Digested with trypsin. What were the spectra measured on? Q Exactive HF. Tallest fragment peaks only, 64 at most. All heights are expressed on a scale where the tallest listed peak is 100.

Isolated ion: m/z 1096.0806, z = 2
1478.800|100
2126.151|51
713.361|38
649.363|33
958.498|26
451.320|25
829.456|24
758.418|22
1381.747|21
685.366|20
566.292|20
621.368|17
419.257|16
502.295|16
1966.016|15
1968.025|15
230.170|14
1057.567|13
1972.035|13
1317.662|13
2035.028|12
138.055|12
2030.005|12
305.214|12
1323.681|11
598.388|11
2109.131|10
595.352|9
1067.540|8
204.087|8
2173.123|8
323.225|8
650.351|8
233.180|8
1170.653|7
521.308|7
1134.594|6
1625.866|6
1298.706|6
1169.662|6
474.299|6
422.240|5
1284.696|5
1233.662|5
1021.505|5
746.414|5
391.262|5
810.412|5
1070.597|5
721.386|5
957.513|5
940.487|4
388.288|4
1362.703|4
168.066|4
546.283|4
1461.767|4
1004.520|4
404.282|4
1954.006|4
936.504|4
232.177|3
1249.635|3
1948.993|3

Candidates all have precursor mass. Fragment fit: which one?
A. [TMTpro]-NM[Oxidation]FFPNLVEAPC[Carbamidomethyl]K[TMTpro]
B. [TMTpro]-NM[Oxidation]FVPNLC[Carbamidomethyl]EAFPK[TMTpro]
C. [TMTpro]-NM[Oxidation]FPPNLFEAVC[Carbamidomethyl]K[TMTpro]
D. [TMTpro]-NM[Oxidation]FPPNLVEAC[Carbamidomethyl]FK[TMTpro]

Which one? D, [TMTpro]-NM[Oxidation]FPPNLVEAC[Carbamidomethyl]FK[TMTpro]. The matched b and y ions number 6 for A, 6 for B, 13 for C and 19 for D.

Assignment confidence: 99%
Identified fragments:
  305.214 tag ion
  391.262 a(1)
  419.257 b(1)
  422.240 int(PPNL)
  451.320 y(1)
  502.295 b(2)-CH4SO
  521.308 int(PPNLV)
  566.292 b(2)
  598.388 y(2)
  649.363 b(3)-CH4SO
  650.351 int(PPNLVE)
  685.366 a(3)
  713.361 b(3)
  746.414 b(4)-CH4SO
  758.418 y(3)
  810.412 b(4)
  829.456 y(4)
  940.487 y(5)-H2O
  957.513 b(6)-CH4SO
  958.498 y(5)
  1021.505 b(6)
  1057.567 y(6)
  1070.597 b(7)-CH4SO
  1134.594 b(7)
  1169.662 b(8)-CH4SO
  1170.653 y(7)
  1233.662 b(8)
  1284.696 y(8)
  1298.706 b(9)-CH4SO
  1362.703 b(9)
  1381.747 y(9)
  1461.767 y(10)-NH3
  1478.800 y(10)
  1625.866 y(11)